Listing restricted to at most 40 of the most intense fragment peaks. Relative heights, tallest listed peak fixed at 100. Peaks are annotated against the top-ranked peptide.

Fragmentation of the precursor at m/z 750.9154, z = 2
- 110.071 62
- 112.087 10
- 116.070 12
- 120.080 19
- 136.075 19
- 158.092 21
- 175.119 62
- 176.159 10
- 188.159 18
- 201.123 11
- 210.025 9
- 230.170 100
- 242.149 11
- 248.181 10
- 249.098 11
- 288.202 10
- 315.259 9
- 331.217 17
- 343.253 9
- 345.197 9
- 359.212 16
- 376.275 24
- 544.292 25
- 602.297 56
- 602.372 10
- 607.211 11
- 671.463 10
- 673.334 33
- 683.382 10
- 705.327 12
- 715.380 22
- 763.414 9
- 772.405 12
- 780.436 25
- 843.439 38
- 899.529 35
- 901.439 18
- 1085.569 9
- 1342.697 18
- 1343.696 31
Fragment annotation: 112.09 [immonium R-NH3], 158.09 [y1-NH3+], 175.12 [y1+], 230.17 [tag ion], 288.20 [y2+], 715.38 [b5+], 843.44 [b6+], 1085.57 [b8+]
First choice: (tmt)-VEAEGQLQ(deam)QLR
Probability correct: 0.75
Alternatives: (tmt)-VEAEGQLQQ(deam)LR (0.10); anything else (0.15)
The peaks do not settle the modification site.
Protein match: Rootletin (CROCC, Q5TZA2) | Organism: Homo sapiens | Measured neutral mass: 1499.816 Da

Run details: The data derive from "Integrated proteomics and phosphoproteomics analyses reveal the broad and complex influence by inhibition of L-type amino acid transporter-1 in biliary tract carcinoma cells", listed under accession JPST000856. Source species: Homo sapiens. Four biliary tract cancer cell lines were treated with the LAT1-specific inhibitor JPH203 to examine changes in protein expression and phosphorylation signalling. Treated and control samples of each cell line were labelled with tandem mass tags and analysed as whole proteome and as IMAC-enriched phosphoproteome, each labelled set split into several fractions. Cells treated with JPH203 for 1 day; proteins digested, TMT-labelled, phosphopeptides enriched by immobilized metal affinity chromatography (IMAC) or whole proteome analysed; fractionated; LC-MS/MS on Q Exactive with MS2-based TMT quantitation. Sample conditions: strain: KKU-100; material: biliary tract cancer cells; extract: whole proteome. The digestion used trypsin. Instrument | Q Exactive.